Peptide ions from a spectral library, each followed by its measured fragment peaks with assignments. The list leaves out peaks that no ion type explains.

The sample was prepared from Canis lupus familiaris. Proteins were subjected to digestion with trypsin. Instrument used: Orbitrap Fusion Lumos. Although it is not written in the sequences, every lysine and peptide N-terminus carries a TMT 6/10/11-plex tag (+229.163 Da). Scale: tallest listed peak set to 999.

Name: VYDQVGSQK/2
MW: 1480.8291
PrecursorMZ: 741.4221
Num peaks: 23
230.171 999 whole tag
301.244 324 a1
329.239 462 b1
376.276 246 y1
464.308 53 a2
492.303 125 b2
504.337 97 y2
591.369 153 y3
607.331 648 b3
648.390 476 y4
707.395 63 a4
735.389 303 b4
747.457 190 y5
806.462 74 a5
834.458 191 b5
858.490 120 y6-NH3
875.518 252 y6
891.481 115 b6
978.514 90 b7
990.544 181 y7
1088.558 59 b8-H2O
1106.572 53 b8
1153.608 362 y8
How sure: 99%

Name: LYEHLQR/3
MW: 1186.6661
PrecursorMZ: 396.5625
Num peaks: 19
102.055 78 imm(E)
110.071 999 imm(H)
136.075 236 imm(Y)
158.093 163 y1-NH3
175.119 560 y1
230.171 557 whole tag
277.164 91 y4^2
315.260 375 a1
343.255 860 b1
386.714 144 b4^2
399.236 39 y3-NH3
416.262 820 y3
478.324 227 a2
506.319 709 b2
553.322 176 y4
607.366 395 a3
635.361 687 b3
682.364 55 y5
845.426 39 y6
How sure: 95%

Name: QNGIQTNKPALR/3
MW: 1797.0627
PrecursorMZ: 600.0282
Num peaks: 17
158.092 117 y1-NH3
175.118 606 y1
230.170 999 whole tag
358.229 241 b1
439.267 122 y4-NH3
456.293 323 y4
464.300 129 y6^2
472.272 170 b2
529.293 311 b3
578.852 195 y8^2
594.026 193 prec-H2O^3
642.380 340 b4
663.386 140 b8-NH3^2
720.930 409 y11^2
985.541 144 b7
1342.786 456 b8
1510.884 182 b10
How sure: 99%